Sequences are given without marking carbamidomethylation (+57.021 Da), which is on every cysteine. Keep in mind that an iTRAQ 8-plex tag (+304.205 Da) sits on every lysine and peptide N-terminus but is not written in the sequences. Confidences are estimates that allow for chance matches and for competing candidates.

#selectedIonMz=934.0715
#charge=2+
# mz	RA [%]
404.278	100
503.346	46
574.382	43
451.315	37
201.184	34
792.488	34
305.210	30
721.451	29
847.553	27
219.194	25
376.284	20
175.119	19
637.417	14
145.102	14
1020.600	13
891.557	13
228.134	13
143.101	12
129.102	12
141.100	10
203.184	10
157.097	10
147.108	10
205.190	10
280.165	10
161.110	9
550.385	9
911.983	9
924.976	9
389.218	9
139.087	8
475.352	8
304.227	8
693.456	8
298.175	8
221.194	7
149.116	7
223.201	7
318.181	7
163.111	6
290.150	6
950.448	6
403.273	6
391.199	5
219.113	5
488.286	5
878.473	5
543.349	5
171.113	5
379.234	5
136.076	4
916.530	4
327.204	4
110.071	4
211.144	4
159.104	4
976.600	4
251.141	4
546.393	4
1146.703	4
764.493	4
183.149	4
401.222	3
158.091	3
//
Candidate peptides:
1. VVAFAVEPLSVK: 0.99
PTMs: only the fixed ones | Molecular formula: C74[13C]14H147N19[15N]2O22 | Monoisotopic mass: 1866.1440 Da | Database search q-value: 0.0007 | Taxon: Phaeodactylum tricornutum | Precursor neutral mass: 1866.128 Da | Residues whose order the peaks leave open: P8-L9
Matched peaks: 404.278 -> b1 | 503.346 -> b2 | 574.382 -> b3 | 451.315 -> y1 | 792.488 -> b5 | 305.210 -> cleaved tag | 721.451 -> b4 | 847.553 -> y5 | 376.284 -> a1 | 637.417 -> y3 | 1020.600 -> b7 | 891.557 -> b6 | 280.165 -> internal-PLS-H2O | 550.385 -> y2 | 389.218 -> internal-VAFA | 475.352 -> a2 | 693.456 -> a4 | 298.175 -> internal-PLS | 318.181 -> internal-VAF | 290.150 -> internal-AFA | 219.113 -> internal-AF | 171.113 -> internal-VA | 211.144 -> internal-PL | 976.600 -> y6 | 546.393 -> a3 | 1146.703 -> y8 | 764.493 -> a5 | 183.149 -> internal-PL-CO

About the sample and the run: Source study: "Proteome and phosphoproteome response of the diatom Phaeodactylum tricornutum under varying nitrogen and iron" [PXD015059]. Material from Phaeodactylum tricornutum was analysed. The sample: material: cells. The protease used was trypsin. Spectra were acquired on LTQ Orbitrap Velos.